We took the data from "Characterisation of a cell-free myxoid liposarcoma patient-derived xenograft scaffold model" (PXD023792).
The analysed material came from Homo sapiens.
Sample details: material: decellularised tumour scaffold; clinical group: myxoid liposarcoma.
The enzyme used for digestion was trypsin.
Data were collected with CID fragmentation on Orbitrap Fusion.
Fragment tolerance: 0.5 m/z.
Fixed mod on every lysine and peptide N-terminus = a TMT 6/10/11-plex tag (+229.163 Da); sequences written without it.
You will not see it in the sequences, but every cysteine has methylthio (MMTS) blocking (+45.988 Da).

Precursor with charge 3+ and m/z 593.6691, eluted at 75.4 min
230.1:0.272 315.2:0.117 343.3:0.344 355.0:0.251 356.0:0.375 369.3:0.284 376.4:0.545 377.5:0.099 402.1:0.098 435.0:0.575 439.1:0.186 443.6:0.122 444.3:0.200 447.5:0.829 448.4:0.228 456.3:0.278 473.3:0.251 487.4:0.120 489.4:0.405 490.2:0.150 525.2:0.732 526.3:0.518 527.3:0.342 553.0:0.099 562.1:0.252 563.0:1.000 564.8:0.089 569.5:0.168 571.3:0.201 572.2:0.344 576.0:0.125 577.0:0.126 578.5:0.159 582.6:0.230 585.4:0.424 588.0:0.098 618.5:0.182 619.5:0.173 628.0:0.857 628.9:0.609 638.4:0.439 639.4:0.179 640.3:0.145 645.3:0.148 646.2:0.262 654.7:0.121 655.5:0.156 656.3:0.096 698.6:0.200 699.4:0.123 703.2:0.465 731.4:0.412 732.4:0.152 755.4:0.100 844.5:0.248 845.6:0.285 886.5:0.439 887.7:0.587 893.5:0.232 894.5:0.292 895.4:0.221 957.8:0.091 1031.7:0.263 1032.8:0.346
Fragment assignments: y1 = 376.4, y2 = 525.2, y3 = 638.4, y6 = 893.5, y6(2+) = 447.5, y10(2+) = 654.7, b3 = 585.4, b6 = 886.5, b9(2+) = 571.3, b10(2+) = 628.0, b6-H2O(2+) = 435.0, parent-H2O(3+) = 588.0, y1 iso1 = 377.5, y3 iso1 = 639.4
Match: NQLTSLPSAICK, very high, 99%
Chemical formula: C71[13C]8H137N17[15N]2O22S2; Calculated monoisotopic mass: 1777.9836 Da; Precursor error: +1.0 ppm; Intensity explained: 31%; Source protein: Protein flightless-1 homolog (FLII, Q13045); Residues: 279-290; Protein's organism: Homo sapiens